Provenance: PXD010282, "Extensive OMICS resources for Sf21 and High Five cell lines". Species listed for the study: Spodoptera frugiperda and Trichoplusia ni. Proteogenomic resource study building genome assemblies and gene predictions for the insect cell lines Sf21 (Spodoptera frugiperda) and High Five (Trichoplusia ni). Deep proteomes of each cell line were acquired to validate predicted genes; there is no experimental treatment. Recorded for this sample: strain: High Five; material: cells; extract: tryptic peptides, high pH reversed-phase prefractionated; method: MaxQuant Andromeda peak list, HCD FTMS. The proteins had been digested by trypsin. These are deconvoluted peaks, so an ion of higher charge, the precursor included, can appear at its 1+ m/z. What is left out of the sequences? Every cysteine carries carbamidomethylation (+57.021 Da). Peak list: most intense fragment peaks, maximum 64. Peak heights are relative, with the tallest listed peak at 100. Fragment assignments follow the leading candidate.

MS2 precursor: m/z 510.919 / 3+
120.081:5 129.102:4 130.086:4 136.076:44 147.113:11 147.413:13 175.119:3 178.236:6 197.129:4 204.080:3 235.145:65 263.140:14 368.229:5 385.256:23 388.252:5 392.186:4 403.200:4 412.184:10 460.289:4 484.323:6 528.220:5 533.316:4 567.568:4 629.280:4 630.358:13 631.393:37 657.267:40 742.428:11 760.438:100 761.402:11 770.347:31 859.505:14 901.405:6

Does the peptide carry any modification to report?
Yes, cyclisation to pyroglutamate on the N-terminus.

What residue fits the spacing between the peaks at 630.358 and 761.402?
Spacing 131.044 -> methionine (M), residue mass 131.040.

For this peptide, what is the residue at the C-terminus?
Lysine, i.e. K.

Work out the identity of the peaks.
129.102 -> y1-H2O, 130.086 -> y1-NH3, 147.113 -> y1, 388.252 -> y3, 528.220 -> b4, 630.358 -> y5, 657.267 -> b5, 761.402 -> y6, 770.347 -> b6, 901.405 -> b7

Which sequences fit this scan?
{"(pyro)-QRMEELMNQLQK": "near certain, 99%"}

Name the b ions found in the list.
b4, b5, b6 and b7.